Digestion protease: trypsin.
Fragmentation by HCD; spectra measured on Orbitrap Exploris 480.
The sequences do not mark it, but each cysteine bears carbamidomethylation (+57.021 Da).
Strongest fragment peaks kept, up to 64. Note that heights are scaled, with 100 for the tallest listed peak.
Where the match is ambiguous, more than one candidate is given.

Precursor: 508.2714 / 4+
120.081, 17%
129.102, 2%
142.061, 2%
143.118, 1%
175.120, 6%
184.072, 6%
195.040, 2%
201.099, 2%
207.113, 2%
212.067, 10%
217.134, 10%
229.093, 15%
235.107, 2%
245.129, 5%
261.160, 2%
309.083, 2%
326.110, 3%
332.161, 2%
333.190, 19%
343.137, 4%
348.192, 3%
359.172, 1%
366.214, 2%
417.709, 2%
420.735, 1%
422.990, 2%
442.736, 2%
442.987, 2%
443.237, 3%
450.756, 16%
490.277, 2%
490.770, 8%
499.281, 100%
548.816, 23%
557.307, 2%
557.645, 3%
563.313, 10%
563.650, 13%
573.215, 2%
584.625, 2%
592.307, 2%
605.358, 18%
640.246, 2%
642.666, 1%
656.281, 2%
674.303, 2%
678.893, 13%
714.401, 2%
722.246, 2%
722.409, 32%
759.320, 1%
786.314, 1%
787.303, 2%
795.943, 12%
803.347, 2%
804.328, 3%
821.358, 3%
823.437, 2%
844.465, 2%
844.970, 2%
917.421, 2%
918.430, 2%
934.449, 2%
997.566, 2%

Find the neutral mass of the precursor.
That works out to 2029.056 Da: (m/z − 1.00728) × 4.

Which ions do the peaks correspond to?
y_1 175.12 | y_7^2 450.76 | y_8^2 499.28 | y_8^3 333.19 | y_9^2 548.82 | y_9^3 366.21 | y_10^2 605.36 | y_11^2 678.89 | y_12^2 722.41 | y_13^2 795.94 | y_14^2 844.47 | y_14^3 563.31 | b_2 229.09 | b_3 343.14 | b_7 821.36 | b_8 934.45 | y_8-H2O^2 490.28 | y_8-NH3^2 490.77 | b_2-NH3 212.07 | b_3-NH3 326.11 | b_6-H2O 656.28 | b_7-H2O 803.35 | b_7-NH3 804.33 | b_8-NH3 917.42 | a_2 201.10 | internal FS-CO 207.11 | internal PF-CO 217.13 | internal FS 235.11 | internal PF 245.13 | internal FL 261.16 | internal PFS 332.16 | internal SFL 348.19 | internal NPF 359.17 | immonium F 120.08 | y_14^3+i 563.65 | y_14^2+i 844.97 | b_8-NH3+i 918.43

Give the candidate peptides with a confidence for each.
NNNPFSFLVPPKESQRR
Confidence: almost certain, 99%

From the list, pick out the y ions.
y1, y7, y8, y9, y10, y11, y12, y13 and y14.

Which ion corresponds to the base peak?
m/z 499.281 is labelled y_8^2, which refers to the last 8 residues (PPKESQRR), charge 2+.